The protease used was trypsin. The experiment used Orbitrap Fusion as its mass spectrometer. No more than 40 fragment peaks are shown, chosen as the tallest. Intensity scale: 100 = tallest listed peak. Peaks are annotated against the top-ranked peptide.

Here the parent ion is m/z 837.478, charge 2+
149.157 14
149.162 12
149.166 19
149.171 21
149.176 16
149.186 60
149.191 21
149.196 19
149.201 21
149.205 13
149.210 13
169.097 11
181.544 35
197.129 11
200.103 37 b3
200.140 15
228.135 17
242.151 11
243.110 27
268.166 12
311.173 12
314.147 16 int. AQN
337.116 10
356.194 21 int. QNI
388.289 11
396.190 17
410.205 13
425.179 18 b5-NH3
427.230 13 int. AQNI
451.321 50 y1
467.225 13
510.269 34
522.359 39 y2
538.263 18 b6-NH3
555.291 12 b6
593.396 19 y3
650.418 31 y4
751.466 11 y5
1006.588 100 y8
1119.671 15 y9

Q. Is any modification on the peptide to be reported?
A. Yes, it carries a TMTpro tag on K15.

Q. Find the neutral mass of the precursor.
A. The expression (m/z − 1.00728) × 2 evaluates to 1672.941 Da.

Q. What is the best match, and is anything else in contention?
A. GAAQNIIPASTGAAK[TMTpro] [0.99]

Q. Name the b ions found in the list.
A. b3 and b6.

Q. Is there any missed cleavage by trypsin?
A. It has none.

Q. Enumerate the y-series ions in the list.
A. y1, y2, y3, y4, y5, y8 and y9.

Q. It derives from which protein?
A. Glyceraldehyde-3-phosphate dehydrogenase (Gapdh, P16858), residues 199 to 213; number of other genes with the same peptide: 5.